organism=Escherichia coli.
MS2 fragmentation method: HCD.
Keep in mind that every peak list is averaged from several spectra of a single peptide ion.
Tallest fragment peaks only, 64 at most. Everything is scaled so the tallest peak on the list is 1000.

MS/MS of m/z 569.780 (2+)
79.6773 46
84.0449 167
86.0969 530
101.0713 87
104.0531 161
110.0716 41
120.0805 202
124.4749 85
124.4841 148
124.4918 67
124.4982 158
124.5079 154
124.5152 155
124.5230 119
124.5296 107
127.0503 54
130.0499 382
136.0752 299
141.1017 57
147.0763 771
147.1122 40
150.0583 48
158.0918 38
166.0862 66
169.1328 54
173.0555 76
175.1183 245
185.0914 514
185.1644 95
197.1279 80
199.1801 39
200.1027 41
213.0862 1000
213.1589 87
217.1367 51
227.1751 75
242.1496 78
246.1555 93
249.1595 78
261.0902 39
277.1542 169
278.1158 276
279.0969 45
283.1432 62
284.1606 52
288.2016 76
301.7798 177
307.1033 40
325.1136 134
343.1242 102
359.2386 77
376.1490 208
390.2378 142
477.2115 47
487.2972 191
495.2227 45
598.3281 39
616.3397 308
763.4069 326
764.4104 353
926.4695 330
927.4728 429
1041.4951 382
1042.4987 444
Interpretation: PDYFEQLAR (confidence 0.99)
Mods: none
Calculated mass: 1137.5455 Da
Explained intensity: 51%
Stretches of unproven order: none
Ion assignments:
84.0449	E-H2O immonium
86.0969	L/I immonium
101.0713	Q immonium
120.0805	F immonium
136.0752	Y immonium
158.0918	y1-NH3
175.1183	y1
185.0914	a2
213.0862	b2
242.1496	int. QL
246.1555	y2
279.0969	int. DY
359.2386	y3
376.1490	b3
487.2972	y4
598.3281	y5-H2O
616.3397	y5
763.4069	y6
926.4695	y7
1041.4951	y8
1042.4987	y8 M+1